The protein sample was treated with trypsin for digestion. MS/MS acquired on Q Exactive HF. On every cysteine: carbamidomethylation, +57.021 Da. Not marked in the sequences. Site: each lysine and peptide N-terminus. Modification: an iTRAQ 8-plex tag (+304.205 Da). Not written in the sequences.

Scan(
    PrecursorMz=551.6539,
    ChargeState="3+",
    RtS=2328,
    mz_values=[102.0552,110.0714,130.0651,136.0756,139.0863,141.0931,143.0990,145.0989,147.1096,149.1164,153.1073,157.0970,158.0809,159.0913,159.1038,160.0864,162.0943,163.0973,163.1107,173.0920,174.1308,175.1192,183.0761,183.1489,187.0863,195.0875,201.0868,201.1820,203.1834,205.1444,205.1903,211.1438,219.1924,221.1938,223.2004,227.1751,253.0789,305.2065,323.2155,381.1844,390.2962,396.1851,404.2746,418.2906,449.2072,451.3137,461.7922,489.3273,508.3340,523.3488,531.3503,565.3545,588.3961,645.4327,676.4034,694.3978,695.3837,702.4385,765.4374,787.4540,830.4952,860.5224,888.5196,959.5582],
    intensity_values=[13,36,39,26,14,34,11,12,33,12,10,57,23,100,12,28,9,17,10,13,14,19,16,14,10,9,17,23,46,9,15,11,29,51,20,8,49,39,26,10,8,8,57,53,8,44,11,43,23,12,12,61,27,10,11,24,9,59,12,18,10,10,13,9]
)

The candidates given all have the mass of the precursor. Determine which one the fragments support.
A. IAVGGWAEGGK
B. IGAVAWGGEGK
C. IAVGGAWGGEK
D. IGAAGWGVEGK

A; IAVGGWAEGGK. The b and y ions that match come to 11 for A, 6 for B, 8 for C and 3 for D.

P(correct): 0.99
Assignments:
102.0552: imm E
159.0913: imm W
390.2962: a1
418.2906: b1
451.3137: y1
489.3273: b2
508.3340: y2
565.3545: y3
588.3961: b3
694.3978: y4
702.4385: b5
765.4374: y5
860.5224: a6
888.5196: b6
959.5582: b7